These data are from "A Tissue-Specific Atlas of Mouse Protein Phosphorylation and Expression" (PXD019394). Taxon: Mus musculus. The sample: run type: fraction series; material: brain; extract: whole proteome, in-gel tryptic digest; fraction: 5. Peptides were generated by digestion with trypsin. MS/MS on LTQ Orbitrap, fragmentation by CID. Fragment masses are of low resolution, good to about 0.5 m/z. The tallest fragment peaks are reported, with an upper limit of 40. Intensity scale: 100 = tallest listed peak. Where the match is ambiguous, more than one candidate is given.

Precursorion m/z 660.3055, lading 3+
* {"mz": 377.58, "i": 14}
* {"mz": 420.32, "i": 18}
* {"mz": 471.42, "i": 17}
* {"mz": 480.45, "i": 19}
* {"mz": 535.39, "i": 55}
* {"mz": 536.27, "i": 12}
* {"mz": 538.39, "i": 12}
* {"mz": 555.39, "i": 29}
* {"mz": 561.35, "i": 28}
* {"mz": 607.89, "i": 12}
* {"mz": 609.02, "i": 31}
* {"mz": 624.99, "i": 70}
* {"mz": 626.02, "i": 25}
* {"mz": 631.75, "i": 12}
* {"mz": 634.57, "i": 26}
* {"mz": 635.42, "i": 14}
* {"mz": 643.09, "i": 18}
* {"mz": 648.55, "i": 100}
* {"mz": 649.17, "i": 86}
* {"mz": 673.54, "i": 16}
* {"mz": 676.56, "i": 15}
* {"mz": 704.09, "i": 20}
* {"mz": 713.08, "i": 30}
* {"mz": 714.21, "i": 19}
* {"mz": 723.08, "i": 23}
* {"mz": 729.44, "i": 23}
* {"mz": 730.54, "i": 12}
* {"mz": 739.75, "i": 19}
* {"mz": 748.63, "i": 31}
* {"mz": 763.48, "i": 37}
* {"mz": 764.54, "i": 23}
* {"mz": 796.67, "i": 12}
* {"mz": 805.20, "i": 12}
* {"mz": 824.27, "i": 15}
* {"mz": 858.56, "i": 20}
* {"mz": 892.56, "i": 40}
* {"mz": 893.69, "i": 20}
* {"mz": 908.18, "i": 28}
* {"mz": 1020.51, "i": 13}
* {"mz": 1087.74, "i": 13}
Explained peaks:
mz,ion
420.32,y3
471.42,b8-H2O^2+
480.45,b8^2+
535.39,y4
536.27,y4 isotope
538.39,b5-NH3
555.39,b5
561.35,y9^2+
609.02,b10^2+
634.57,y5
635.42,y5 isotope
673.54,b11^2+
704.09,y11-H2O^2+
713.08,y11^2+
723.08,b12^2+
729.44,b6
730.54,b6 isotope
748.63,y12^2+
763.48,y6
764.54,y6 isotope
805.20,y13^2+
824.27,b14^2+
858.56,b7
892.56,y7
893.69,y7 isotope
908.18,b15-H2O^2+
1020.51,y8
1087.74,b9
Putative peptide: QLELAC(pam)ETQEEVDSWK, probable, 85%
PTMs: propionamide on C6
Elemental formula: C84H131N21O32S
Share of listed intensity explained: 61%
Bonds covered: 12 of 15
Protein match: Dynamin-1 (Dnm1, P39053)
Protein positions: 602-617
Protein's organism: Mus musculus
Observed mass: 1977.895 Da
Stretches of unproven order: Q1-E3, W15-K16